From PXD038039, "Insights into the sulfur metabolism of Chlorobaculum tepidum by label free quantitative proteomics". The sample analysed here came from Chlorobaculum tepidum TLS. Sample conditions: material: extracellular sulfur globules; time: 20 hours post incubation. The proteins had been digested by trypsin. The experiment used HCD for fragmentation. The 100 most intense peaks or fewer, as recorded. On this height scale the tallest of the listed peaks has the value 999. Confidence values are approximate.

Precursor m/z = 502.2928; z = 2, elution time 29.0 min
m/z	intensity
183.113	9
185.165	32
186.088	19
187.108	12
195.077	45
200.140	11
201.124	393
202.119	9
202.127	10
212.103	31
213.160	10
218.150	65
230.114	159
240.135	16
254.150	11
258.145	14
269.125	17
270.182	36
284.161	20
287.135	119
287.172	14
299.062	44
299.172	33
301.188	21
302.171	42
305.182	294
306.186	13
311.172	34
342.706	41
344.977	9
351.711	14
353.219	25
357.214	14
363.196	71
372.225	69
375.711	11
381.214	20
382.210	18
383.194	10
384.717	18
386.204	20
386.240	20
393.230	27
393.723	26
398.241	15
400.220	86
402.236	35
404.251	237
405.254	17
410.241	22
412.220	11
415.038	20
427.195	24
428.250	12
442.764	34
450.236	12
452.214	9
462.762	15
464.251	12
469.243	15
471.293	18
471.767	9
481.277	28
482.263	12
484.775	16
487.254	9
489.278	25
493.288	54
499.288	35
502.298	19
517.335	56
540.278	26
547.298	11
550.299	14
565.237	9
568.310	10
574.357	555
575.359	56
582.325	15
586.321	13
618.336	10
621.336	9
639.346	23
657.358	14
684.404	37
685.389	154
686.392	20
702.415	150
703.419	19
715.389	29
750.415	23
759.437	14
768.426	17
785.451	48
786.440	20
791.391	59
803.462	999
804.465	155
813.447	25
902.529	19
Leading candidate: TVTQGIVSAK
How sure: almost certain
Lower-ranked matches: n/a
PTMs: none
Elemental formula: C43H78N12O15
Calculated mass: 1002.5710 Da
Mass error: +0.1 ppm
Intensity explained: 82%
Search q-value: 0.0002
Fragment assignments:
- 803.46: y8
- 574.36: y6
- 201.12: b2
- 305.18: y3
- 404.25: y4
- 230.11: internal TQ
- 804.47: y8 isotope
- 685.39: y7-NH3
- 702.42: y7
- 287.14: internal TQG
- 400.22: internal TQGI
- 218.15: y2
- 517.34: y5
- 575.36: y6 isotope
- 493.29: prec-H2O++
- 785.45: y8-H2O
- 302.17: b3
- 342.71: y7-H2O++
- 684.40: y7-H2O
- 270.18: internal GIV
- 402.24: y8++
- 442.76: y9-H2O++
- 299.17: internal QGI
- 185.17: internal IV-CO
- 212.10: internal TQ-H2O
- 393.23: y8-H2O++
- 393.72: y8-NH3++
- 386.20: internal VTQG
- 284.16: b3-H2O
- 786.44: b8
- 686.39: y7-NH3 isotope
- 386.24: y4-H2O
- 902.53: y9
- 703.42: y7 isotope
- 186.09: internal QG
- 768.43: b8-H2O
- 269.13: internal TQG-H2O
- 405.25: y4 isotope
- 240.14: internal VSA-H2O
- 469.24: b5-H2O
- 582.33: b6-H2O
- 398.24: internal QGIV
- 287.17: y3-H2O
- 258.15: internal VSA
- 351.71: y7++
- 357.21: internal GIVS
- 306.19: y3 isotope
- 187.11: internal VS
- 200.14: y2-H2O
- 412.22: b4-H2O
- 202.13: b2 isotope
- 213.16: internal IV
- 183.11: b2-H2O
- 202.12: internal TQ-CO
- 487.25: b5